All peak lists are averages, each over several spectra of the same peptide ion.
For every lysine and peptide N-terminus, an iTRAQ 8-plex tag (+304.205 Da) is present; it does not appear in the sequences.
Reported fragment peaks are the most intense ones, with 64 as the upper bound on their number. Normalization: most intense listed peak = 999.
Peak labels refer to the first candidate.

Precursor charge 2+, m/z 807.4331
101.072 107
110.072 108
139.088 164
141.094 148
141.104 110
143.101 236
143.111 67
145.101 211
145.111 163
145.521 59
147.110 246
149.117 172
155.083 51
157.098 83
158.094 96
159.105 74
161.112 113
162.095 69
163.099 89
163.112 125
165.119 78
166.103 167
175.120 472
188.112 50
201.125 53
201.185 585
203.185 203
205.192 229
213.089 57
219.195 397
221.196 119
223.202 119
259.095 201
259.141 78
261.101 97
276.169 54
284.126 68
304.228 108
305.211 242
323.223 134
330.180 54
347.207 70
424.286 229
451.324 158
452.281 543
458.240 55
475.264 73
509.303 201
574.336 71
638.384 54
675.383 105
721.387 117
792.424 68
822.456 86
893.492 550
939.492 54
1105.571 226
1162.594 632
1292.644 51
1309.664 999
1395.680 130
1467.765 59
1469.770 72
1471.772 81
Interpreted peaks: [(175.12, "y1"), (276.17, "y2"), (347.21, "y3"), (475.26, "y4"), (574.34, "y5"), (675.38, "y6"), (822.46, "y7"), (893.49, "y8"), (1105.57, "y10"), (1162.59, "y11"), (452.28, "b1"), (509.30, "b2"), (721.39, "b4"), (792.42, "b5"), (939.49, "b6"), (158.09, "y1-17"), (259.14, "y2-17"), (330.18, "y3-17"), (458.24, "y4-17"), (424.29, "a1"), (284.13, "int. PDA"), (101.07, "imm Q"), (305.21, "intact tag")]
Interpretation: FGPDAFTVQATR, firm
Molecular formula: C66[13C]7H112N19[15N]O21 | Calculated monoisotopic mass: 1612.8516 Da | Cleavages seen: 10 of 11 | From protein: NADH-quinone oxidoreductase subunit C/D (nuoC, P33599) | Protein's organism: Escherichia coli | Residues whose order the peaks leave open: P3-D4

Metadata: The sample is from Escherichia coli. Fragmentation method: HCD.